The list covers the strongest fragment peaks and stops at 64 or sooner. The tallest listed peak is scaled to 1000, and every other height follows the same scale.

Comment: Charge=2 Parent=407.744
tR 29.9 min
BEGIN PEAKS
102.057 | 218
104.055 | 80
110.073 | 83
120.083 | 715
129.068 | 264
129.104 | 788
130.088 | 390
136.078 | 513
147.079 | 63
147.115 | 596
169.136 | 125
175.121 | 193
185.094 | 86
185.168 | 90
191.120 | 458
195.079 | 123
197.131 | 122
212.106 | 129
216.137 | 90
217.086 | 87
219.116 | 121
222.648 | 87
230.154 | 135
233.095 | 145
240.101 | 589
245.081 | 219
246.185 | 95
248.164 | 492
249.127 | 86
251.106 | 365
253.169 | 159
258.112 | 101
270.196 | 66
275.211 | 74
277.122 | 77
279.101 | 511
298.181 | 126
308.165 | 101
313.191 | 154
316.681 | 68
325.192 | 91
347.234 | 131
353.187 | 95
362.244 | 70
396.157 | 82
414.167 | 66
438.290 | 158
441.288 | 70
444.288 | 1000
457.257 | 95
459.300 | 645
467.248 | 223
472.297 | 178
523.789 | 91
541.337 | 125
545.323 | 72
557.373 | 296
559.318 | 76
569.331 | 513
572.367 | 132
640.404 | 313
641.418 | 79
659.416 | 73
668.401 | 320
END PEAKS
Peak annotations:
a1	102.057
y1-H2O	129.104
y1-NH3	130.088
y1	147.115
y4^2+	222.648
y2-H2O	230.154
b2-H2O	240.101
y2	248.164
b2	258.112
int(PVT)	298.181
y3	347.234
b3-H2O	353.187
y4	444.288
y5	557.373
y6-NH3	668.401
Possible identities: {"EQLPVTK": 0.99}
Mods: none
Calculated monoisotopic mass: 813.4596 Da
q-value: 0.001
Precursor neutral mass: 813.473 Da

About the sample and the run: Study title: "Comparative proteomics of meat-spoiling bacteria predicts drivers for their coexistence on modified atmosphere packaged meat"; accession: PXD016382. Experimental condition: material: bacterial cells; medium: meat simulation medium; time: exponential growth phase. Proteolysis was carried out with trypsin. Measured on Q Exactive HF-X (HCD).